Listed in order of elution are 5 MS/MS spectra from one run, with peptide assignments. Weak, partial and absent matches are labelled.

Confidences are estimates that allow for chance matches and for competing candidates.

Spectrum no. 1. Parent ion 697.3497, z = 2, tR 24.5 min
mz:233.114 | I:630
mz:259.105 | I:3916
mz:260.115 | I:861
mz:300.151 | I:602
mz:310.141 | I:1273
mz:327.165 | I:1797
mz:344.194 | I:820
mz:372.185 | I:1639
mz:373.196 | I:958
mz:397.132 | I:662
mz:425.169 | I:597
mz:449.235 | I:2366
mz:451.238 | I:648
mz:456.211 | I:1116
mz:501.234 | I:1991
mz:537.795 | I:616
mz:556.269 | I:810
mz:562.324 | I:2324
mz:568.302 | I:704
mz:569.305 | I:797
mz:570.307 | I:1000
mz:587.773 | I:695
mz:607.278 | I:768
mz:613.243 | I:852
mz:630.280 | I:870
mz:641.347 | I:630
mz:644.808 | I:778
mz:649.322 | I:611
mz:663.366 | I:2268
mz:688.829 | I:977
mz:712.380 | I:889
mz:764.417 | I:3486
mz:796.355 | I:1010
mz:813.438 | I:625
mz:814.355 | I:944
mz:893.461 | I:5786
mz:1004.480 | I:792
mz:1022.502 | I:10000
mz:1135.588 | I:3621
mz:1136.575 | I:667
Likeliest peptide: (+57.02)-SNIEETTISSQK
Confidence: moderate, 65%
Also possible: anything else [very weak, 35%]
Measured neutral mass: 1392.685 Da
Labelled peaks:
mz:233.114 | I:630 | id:?
mz:259.105 | I:3916 | id:b2
mz:260.115 | I:861 | id:?
mz:300.151 | I:602 | id:?
mz:310.141 | I:1273 | id:?
mz:327.165 | I:1797 | id:?
mz:344.194 | I:820 | id:a3
mz:372.185 | I:1639 | id:b3
mz:373.196 | I:958 | id:?
mz:397.132 | I:662 | id:?
mz:425.169 | I:597 | id:?
mz:449.235 | I:2366 | id:y4
mz:451.238 | I:648 | id:?
mz:456.211 | I:1116 | id:?
mz:501.234 | I:1991 | id:b4
mz:537.795 | I:616 | id:?
mz:556.269 | I:810 | id:?
mz:562.324 | I:2324 | id:y5
mz:568.302 | I:704 | id:y10++
mz:569.305 | I:797 | id:?
mz:570.307 | I:1000 | id:?
mz:587.773 | I:695 | id:?
mz:607.278 | I:768 | id:?
mz:613.243 | I:852 | id:b5-NH3
mz:630.280 | I:870 | id:b5
mz:641.347 | I:630 | id:?
mz:644.808 | I:778 | id:?
mz:649.322 | I:611 | id:?
mz:663.366 | I:2268 | id:y6
mz:688.829 | I:977 | id:parent-NH3++
mz:712.380 | I:889 | id:?
mz:764.417 | I:3486 | id:y7
mz:796.355 | I:1010 | id:?
mz:813.438 | I:625 | id:?
mz:814.355 | I:944 | id:b7-H2O
mz:893.461 | I:5786 | id:y8
mz:1004.480 | I:792 | id:y9-H2O
mz:1022.502 | I:10000 | id:y9
mz:1135.588 | I:3621 | id:y10
mz:1136.575 | I:667 | id:?

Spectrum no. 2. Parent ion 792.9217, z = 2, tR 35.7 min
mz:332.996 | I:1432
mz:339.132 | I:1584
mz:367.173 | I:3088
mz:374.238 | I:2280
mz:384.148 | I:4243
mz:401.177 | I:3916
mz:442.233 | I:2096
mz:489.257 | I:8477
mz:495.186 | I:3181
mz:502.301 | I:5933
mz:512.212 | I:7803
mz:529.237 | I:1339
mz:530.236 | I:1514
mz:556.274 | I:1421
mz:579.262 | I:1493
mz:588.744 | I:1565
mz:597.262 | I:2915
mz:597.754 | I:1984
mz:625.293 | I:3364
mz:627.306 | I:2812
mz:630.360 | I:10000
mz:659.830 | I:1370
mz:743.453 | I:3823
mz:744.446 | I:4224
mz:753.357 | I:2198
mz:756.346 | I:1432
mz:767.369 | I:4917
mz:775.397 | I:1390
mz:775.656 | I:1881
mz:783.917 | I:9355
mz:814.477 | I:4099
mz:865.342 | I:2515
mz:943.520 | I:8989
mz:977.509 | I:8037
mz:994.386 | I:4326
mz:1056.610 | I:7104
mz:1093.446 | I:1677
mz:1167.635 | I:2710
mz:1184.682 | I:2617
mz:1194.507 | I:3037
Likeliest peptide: (+57.02)-QSQQLEALQQQVK
Confidence: moderate, 70%
Also possible: anything else [very weak, 30%]
Measured neutral mass: 1583.829 Da
Labelled peaks:
mz:332.996 | I:1432 | id:?
mz:339.132 | I:1584 | id:?
mz:367.173 | I:3088 | id:?
mz:374.238 | I:2280 | id:y3
mz:384.148 | I:4243 | id:b3-NH3
mz:401.177 | I:3916 | id:b3
mz:442.233 | I:2096 | id:internal QLEA
mz:489.257 | I:8477 | id:?
mz:495.186 | I:3181 | id:?
mz:502.301 | I:5933 | id:y4
mz:512.212 | I:7803 | id:b4-NH3
mz:529.237 | I:1339 | id:b4
mz:530.236 | I:1514 | id:?
mz:556.274 | I:1421 | id:?
mz:579.262 | I:1493 | id:?
mz:588.744 | I:1565 | id:?
mz:597.262 | I:2915 | id:?
mz:597.754 | I:1984 | id:?
mz:625.293 | I:3364 | id:b5-NH3
mz:627.306 | I:2812 | id:?
mz:630.360 | I:10000 | id:y5
mz:659.830 | I:1370 | id:?
mz:743.453 | I:3823 | id:y6
mz:744.446 | I:4224 | id:?
mz:753.357 | I:2198 | id:b6-H2O
mz:756.346 | I:1432 | id:?
mz:767.369 | I:4917 | id:?
mz:775.397 | I:1390 | id:?
mz:775.656 | I:1881 | id:?
mz:783.917 | I:9355 | id:parent-H2O++
mz:814.477 | I:4099 | id:y7
mz:865.342 | I:2515 | id:?
mz:943.520 | I:8989 | id:y8
mz:977.509 | I:8037 | id:?
mz:994.386 | I:4326 | id:?
mz:1056.610 | I:7104 | id:y9
mz:1093.446 | I:1677 | id:?
mz:1167.635 | I:2710 | id:y10-NH3
mz:1184.682 | I:2617 | id:y10
mz:1194.507 | I:3037 | id:?

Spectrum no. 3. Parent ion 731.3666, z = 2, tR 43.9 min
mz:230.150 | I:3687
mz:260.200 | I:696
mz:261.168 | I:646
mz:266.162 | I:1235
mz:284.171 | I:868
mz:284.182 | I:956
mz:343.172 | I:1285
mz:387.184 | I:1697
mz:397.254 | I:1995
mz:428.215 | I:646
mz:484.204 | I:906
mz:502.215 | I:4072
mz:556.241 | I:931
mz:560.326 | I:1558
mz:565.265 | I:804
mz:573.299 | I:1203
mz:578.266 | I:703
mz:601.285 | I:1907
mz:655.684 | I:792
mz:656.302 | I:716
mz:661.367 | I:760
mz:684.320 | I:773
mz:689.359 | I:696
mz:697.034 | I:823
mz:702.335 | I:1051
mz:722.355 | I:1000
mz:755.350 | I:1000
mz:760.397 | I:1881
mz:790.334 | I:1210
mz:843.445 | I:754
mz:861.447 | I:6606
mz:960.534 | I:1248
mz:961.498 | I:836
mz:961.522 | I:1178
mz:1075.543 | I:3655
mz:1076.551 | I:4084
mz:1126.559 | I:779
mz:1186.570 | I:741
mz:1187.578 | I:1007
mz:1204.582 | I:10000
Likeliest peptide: (+57.02)-SLEDVTAEYIHK
Confidence: moderate, 70%
Also possible: anything else [very weak, 30%]
Measured neutral mass: 1460.719 Da
Labelled peaks:
mz:230.150 | I:3687 | id:a2
mz:260.200 | I:696 | id:?
mz:261.168 | I:646 | id:?
mz:266.162 | I:1235 | id:y2-H2O
mz:284.171 | I:868 | id:y2
mz:284.182 | I:956 | id:?
mz:343.172 | I:1285 | id:?
mz:387.184 | I:1697 | id:b3
mz:397.254 | I:1995 | id:y3
mz:428.215 | I:646 | id:?
mz:484.204 | I:906 | id:b4-H2O
mz:502.215 | I:4072 | id:b4
mz:556.241 | I:931 | id:?
mz:560.326 | I:1558 | id:y4
mz:565.265 | I:804 | id:?
mz:573.299 | I:1203 | id:?
mz:578.266 | I:703 | id:?
mz:601.285 | I:1907 | id:b5
mz:655.684 | I:792 | id:?
mz:656.302 | I:716 | id:?
mz:661.367 | I:760 | id:?
mz:684.320 | I:773 | id:b6-H2O
mz:689.359 | I:696 | id:y5
mz:697.034 | I:823 | id:?
mz:702.335 | I:1051 | id:b6
mz:722.355 | I:1000 | id:parent-H2O++
mz:755.350 | I:1000 | id:b7-H2O
mz:760.397 | I:1881 | id:y6
mz:790.334 | I:1210 | id:?
mz:843.445 | I:754 | id:y7-H2O
mz:861.447 | I:6606 | id:y7
mz:960.534 | I:1248 | id:y8
mz:961.498 | I:836 | id:?
mz:961.522 | I:1178 | id:?
mz:1075.543 | I:3655 | id:y9
mz:1076.551 | I:4084 | id:y9 M+1
mz:1126.559 | I:779 | id:?
mz:1186.570 | I:741 | id:y10-H2O
mz:1187.578 | I:1007 | id:y10-NH3
mz:1204.582 | I:10000 | id:y10

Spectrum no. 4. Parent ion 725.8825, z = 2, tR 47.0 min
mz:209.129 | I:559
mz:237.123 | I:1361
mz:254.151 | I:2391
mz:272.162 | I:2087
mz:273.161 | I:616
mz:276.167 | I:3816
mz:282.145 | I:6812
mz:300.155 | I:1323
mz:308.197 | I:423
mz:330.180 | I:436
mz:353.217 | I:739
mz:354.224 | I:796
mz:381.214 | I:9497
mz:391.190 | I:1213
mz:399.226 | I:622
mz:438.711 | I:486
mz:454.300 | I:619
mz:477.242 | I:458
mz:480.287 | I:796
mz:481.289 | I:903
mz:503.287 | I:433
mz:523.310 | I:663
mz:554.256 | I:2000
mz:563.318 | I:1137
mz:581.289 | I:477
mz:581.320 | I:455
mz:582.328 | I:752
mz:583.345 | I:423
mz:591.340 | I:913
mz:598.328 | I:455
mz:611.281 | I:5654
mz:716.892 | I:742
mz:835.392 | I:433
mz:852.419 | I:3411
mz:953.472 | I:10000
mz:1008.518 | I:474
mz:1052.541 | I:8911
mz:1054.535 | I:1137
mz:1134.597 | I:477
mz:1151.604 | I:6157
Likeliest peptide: E(+57.02)LVVTQLGYDTR
Confidence: very weak, 35%
Also possible: (+57.02)-ELVVTQLGYDTR [very weak, 20%]; anything else [weak, 45%]
Positional isomers that this scan does not fully resolve.
Measured neutral mass: 1449.750 Da
Labelled peaks (top candidate):
mz:209.129 | I:559 | id:?
mz:237.123 | I:1361 | id:?
mz:254.151 | I:2391 | id:?
mz:272.162 | I:2087 | id:a2
mz:273.161 | I:616 | id:?
mz:276.167 | I:3816 | id:y2
mz:282.145 | I:6812 | id:b2-H2O
mz:300.155 | I:1323 | id:b2
mz:308.197 | I:423 | id:?
mz:330.180 | I:436 | id:?
mz:353.217 | I:739 | id:?
mz:354.224 | I:796 | id:?
mz:381.214 | I:9497 | id:b3-H2O
mz:391.190 | I:1213 | id:y3
mz:399.226 | I:622 | id:b3
mz:438.711 | I:486 | id:?
mz:454.300 | I:619 | id:?
mz:477.242 | I:458 | id:y8++
mz:480.287 | I:796 | id:b4-H2O
mz:481.289 | I:903 | id:?
mz:503.287 | I:433 | id:?
mz:523.310 | I:663 | id:?
mz:554.256 | I:2000 | id:y4
mz:563.318 | I:1137 | id:?
mz:581.289 | I:477 | id:?
mz:581.320 | I:455 | id:b5-H2O
mz:582.328 | I:752 | id:?
mz:583.345 | I:423 | id:?
mz:591.340 | I:913 | id:?
mz:598.328 | I:455 | id:?
mz:611.281 | I:5654 | id:y5
mz:716.892 | I:742 | id:?
mz:835.392 | I:433 | id:y7-NH3
mz:852.419 | I:3411 | id:y7
mz:953.472 | I:10000 | id:y8
mz:1008.518 | I:474 | id:?
mz:1052.541 | I:8911 | id:y9
mz:1054.535 | I:1137 | id:?
mz:1134.597 | I:477 | id:y10-NH3
mz:1151.604 | I:6157 | id:y10

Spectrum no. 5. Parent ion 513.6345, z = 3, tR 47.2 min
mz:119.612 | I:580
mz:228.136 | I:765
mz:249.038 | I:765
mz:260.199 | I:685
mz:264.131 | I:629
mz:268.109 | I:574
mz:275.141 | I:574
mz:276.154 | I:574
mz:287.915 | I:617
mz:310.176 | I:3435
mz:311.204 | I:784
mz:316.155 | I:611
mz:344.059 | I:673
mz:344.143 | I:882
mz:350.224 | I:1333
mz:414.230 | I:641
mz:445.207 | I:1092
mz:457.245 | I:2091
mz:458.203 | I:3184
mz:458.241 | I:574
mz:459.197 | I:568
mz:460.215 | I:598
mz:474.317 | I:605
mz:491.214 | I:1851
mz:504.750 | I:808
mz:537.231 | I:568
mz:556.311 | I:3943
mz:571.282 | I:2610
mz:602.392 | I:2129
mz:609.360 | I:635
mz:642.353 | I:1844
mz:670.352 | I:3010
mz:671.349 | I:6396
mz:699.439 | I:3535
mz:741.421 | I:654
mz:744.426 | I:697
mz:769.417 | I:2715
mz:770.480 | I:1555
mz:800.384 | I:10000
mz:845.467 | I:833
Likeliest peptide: (+57.02)-REDLVVAPAGITLK
Confidence: moderate, 65%
Also possible: anything else [very weak, 35%]
Measured neutral mass: 1537.882 Da
Labelled peaks:
mz:119.612 | I:580 | id:?
mz:228.136 | I:765 | id:?
mz:249.038 | I:765 | id:?
mz:260.199 | I:685 | id:y2
mz:264.131 | I:629 | id:?
mz:268.109 | I:574 | id:?
mz:275.141 | I:574 | id:?
mz:276.154 | I:574 | id:?
mz:287.915 | I:617 | id:?
mz:310.176 | I:3435 | id:?
mz:311.204 | I:784 | id:?
mz:316.155 | I:611 | id:?
mz:344.059 | I:673 | id:?
mz:344.143 | I:882 | id:?
mz:350.224 | I:1333 | id:y7++
mz:414.230 | I:641 | id:?
mz:445.207 | I:1092 | id:?
mz:457.245 | I:2091 | id:?
mz:458.203 | I:3184 | id:b3
mz:458.241 | I:574 | id:?
mz:459.197 | I:568 | id:?
mz:460.215 | I:598 | id:?
mz:474.317 | I:605 | id:?
mz:491.214 | I:1851 | id:?
mz:504.750 | I:808 | id:?
mz:537.231 | I:568 | id:?
mz:556.311 | I:3943 | id:?
mz:571.282 | I:2610 | id:b4
mz:602.392 | I:2129 | id:y6
mz:609.360 | I:635 | id:?
mz:642.353 | I:1844 | id:a5
mz:670.352 | I:3010 | id:b5
mz:671.349 | I:6396 | id:?
mz:699.439 | I:3535 | id:y7
mz:741.421 | I:654 | id:a6
mz:744.426 | I:697 | id:?
mz:769.417 | I:2715 | id:b6
mz:770.480 | I:1555 | id:y8
mz:800.384 | I:10000 | id:?
mz:845.467 | I:833 | id:?

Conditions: Biological source: Homo sapiens. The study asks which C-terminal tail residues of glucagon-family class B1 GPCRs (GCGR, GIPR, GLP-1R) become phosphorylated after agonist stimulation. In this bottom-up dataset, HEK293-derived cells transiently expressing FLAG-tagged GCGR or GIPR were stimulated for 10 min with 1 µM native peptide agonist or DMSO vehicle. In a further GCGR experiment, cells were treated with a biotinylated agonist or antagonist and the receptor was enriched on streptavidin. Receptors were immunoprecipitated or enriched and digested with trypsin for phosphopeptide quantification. Experimental condition: strain: FreeStyle 293-F; material: cells; treatment: vehicle (DMSO); time: 10 min. The peptides result from digestion with trypsin.